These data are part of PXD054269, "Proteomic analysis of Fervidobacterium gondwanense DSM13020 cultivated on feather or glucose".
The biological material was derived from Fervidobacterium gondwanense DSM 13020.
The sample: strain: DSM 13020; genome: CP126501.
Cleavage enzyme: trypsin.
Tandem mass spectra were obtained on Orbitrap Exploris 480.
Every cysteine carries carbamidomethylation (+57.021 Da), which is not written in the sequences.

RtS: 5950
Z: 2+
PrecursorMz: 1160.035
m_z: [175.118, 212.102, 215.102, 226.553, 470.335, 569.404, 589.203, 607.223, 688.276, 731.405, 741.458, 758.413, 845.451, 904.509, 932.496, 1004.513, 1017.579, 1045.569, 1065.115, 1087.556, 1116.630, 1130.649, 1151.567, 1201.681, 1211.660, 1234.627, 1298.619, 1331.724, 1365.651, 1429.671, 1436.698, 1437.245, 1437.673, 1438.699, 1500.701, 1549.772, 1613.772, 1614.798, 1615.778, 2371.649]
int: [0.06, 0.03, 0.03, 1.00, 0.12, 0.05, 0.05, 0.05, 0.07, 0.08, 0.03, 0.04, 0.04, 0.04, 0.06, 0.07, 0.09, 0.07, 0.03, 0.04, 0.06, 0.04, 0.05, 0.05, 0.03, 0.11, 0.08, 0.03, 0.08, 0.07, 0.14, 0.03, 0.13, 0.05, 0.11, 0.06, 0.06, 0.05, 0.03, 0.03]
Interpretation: ETSSSDVIAMFM(ox)SWGGTLVER
Certainty: 90%
Could also be: nothing close
Modified residues: oxidation on M12
Theoretical neutral mass: 2318.0559 Da
Backbone bonds with an ion: 9 of 20
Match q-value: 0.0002
From protein: Peptide/nickel transport system substrate-binding protein (SAMN02745226_00411, A0A1M7S0N2)
Position in protein: 52-72
Taxon: Fervidobacterium gondwanense
Precursor neutral mass: 2318.055 Da
Interpreted peaks: 1436.698: y13-CH4SO+, 1234.627: y11-CH4SO+, 1500.701: y13+, 731.405: y7+, 1298.619: y11+, 688.276: b7-H2O+, 1004.513: y9+, 1429.671: y12+, 175.118: y1+, 1613.772: y14+, 607.223: b6+, 589.203: b6-H2O+, 1151.567: y10+, 1087.556: y10-CH4SO+